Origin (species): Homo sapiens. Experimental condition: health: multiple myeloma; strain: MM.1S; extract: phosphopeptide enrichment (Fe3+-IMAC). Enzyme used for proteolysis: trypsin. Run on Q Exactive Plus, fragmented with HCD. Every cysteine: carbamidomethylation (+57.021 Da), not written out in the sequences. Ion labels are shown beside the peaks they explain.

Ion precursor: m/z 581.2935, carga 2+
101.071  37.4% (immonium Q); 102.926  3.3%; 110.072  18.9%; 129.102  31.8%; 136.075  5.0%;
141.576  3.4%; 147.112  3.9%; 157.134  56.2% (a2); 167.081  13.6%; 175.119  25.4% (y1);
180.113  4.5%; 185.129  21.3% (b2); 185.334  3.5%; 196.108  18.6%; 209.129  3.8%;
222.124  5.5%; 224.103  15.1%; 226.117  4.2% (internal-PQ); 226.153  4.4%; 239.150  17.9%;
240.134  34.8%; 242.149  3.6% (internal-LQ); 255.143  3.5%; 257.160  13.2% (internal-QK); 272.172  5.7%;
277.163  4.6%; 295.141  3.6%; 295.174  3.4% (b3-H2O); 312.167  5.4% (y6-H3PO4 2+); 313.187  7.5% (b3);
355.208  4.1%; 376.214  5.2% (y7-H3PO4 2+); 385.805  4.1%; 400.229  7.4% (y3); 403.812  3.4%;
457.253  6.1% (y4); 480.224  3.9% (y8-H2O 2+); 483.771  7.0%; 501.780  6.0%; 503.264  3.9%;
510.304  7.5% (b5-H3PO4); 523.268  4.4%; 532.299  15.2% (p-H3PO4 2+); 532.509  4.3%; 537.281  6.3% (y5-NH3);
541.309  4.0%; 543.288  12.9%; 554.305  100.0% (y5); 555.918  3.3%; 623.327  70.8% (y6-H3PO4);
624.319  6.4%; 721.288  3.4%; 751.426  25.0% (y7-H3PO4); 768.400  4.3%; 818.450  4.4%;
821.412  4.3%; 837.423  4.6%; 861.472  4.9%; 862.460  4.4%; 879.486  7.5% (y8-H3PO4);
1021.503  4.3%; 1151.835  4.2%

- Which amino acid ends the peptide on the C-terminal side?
  Arginine (R)

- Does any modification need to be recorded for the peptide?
  Affirmative: phosphorylation on S5.

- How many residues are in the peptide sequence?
  10 residues in total.

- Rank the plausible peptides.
  ALQKS[+79.9663]PGPQR (99%)

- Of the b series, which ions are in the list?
  b2 and b3.

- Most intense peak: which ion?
  Peak m/z 554.305 -> y5: the last 5 residues (PGPQR), charge 1+.

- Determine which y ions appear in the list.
  y1, y3, y4 and y5.